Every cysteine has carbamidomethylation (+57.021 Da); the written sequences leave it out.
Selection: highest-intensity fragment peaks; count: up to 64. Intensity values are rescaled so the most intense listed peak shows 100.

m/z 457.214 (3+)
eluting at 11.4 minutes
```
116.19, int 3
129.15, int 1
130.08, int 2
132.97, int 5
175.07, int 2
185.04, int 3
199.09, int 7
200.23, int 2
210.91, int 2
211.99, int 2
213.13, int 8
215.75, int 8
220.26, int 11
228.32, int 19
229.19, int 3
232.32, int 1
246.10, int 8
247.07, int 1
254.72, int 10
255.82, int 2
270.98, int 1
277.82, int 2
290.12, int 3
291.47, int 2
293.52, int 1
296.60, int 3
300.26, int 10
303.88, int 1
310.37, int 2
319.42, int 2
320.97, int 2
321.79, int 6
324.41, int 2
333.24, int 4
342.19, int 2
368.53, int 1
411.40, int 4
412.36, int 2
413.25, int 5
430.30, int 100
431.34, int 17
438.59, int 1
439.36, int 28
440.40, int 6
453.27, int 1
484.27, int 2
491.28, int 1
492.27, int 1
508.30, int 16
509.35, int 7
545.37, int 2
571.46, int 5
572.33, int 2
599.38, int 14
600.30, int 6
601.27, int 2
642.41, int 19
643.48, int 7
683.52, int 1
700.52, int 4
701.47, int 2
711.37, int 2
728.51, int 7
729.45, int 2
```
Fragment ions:
m/z 333.24: y3 +GTR
m/z 430.30: y4 +P
m/z 215.75: y4²⁺
m/z 545.37: y5 +D
m/z 642.41: y6 +P
m/z 321.79: y6²⁺
m/z 228.32: b2 +RA
m/z 439.36: b4 +PN
m/z 220.26: b4²⁺
m/z 599.38: b5 +C
m/z 300.26: b5²⁺
m/z 728.51: b6 +E
m/z 711.37: b6-NH3
m/z 431.34: y4 isotope
m/z 440.40: b4 isotope
m/z 600.30: b5 isotope
m/z 643.48: y6 isotope
m/z 729.45: b6 isotope
Candidate: RAPNCEPDPGTR
Conf.: confident, 99%
Mods: only the fixed ones; Monoisotopic mass: 1368.6204 Da; Cleavages seen: 7 of 11; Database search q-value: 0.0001

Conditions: Biological source: Methylorubrum extorquens PA1. The sample: strain: PA1; material: bacterial cells. Proteins were cut into peptides with trypsin. The peptide ions were fragmented by HCD; the mass spectrometer was Orbitrap Fusion. Low-resolution MS/MS; allow 0.5 m/z on fragment masses.